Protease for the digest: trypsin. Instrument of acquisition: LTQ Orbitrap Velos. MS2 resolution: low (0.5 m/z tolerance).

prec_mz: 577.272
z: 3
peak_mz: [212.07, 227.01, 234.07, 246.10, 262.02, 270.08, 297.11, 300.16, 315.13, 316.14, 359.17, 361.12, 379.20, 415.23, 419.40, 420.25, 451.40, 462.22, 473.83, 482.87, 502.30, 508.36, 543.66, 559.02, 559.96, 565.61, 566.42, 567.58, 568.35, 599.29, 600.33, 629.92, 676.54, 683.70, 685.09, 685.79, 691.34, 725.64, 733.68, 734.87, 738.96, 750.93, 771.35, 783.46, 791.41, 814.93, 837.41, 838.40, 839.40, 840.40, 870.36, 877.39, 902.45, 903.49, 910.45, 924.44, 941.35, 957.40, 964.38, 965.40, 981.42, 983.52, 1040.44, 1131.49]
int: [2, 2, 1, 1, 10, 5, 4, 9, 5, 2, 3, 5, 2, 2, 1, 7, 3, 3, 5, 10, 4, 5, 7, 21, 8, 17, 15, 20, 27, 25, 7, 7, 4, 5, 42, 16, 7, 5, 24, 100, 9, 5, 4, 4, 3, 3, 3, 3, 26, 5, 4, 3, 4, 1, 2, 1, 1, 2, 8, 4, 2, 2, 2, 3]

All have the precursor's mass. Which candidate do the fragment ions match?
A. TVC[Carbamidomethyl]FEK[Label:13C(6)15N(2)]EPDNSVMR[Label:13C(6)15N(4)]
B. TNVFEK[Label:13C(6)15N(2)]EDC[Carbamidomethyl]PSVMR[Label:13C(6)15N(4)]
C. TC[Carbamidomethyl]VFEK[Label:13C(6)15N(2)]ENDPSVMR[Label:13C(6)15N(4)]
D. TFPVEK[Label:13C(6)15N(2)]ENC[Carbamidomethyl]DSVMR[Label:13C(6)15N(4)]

C, i.e. TC[Carbamidomethyl]VFEK[Label:13C(6)15N(2)]ENDPSVMR[Label:13C(6)15N(4)]. Matched b and y ions: 10 for A, 10 for B, 16 for C and 6 for D.

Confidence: 0.99
Marked peaks: y12 2+ at 734.87; y11 2+ at 685.09; y5 at 599.29; b2 at 262.02; y5 2+ at 300.16; y5 iso1 at 600.33; b3 at 361.12; b4 at 508.36; b7 at 902.45; y4 at 502.30; y13 2+ at 814.93; b9 at 1131.49; y8 at 957.40; b7 iso1 at 903.49